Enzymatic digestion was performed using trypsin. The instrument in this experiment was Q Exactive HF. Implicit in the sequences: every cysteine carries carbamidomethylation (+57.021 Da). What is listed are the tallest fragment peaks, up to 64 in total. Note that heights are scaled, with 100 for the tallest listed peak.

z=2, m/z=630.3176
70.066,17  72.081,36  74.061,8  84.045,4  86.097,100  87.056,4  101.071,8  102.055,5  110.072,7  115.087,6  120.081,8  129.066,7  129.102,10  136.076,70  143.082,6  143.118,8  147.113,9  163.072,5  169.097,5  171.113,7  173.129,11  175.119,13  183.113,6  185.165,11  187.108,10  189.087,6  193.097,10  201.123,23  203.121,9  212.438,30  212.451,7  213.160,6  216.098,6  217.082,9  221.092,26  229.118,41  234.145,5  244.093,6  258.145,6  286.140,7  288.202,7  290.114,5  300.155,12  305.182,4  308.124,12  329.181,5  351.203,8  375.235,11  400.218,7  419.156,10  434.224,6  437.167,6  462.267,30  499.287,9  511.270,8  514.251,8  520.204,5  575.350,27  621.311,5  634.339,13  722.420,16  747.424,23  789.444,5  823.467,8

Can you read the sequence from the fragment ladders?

The precursor's neutral mass is 1258.621 Da, given m/z 630.3176 and charge 2+.

y series, C-terminal residue first, counted from water plus a proton (19.018):
y1 175.119: +156.101 = R
y2 288.202: +113.083 = L/I
y3 375.235: +87.033 = S
y4 462.267: +87.032 = S
y5 575.350: +113.083 = L/I
y6 722.420: +147.070 = F
y7 823.467: +101.047 = T
Final y -> MH+: 436.16 = a gap that this step does not resolve

b-ion series, N-terminus onward, starting at 1.007 (a proton):
b2 221.092: +220.085 = tentatively G + Y, order unknown
b3 308.124: +87.032 = S
b4 437.167: +129.043 = E

Sequence with mass gaps: <220.085>SETFLSSLR. L stands for leucine or isoleucine, which have the same mass.

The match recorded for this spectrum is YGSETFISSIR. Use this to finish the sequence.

The gap of 220.085 is YG, calculated 220.085.
Peptide mass: 1258.619 Da (calculated).

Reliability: 99%
Peak labels: 86.097 is immonium L/I | 136.076 is immonium Y | 462.267 is y4 | 575.350 is y5 | 221.092 is b2 | 201.123 is internal IS | 722.420 is y6 | 175.119 is y1 | 308.124 is b3 | 375.235 is y3 | 173.129 is internal IS-CO | 419.156 is b4-H2O | 193.097 is a2 | 217.082 is internal SE | 74.061 is immonium T | 823.467 is y7 | 120.081 is immonium F | 511.270 is y9-H2O++ | 288.202 is y2 | 183.113 is internal IS-H2O | 437.167 is b4 | 189.087 is internal SE-CO | 520.204 is b5-H2O | 102.055 is immonium E | 621.311 is precursor-H2O++ | 290.114 is b3-H2O | 84.045 is immonium E-H2O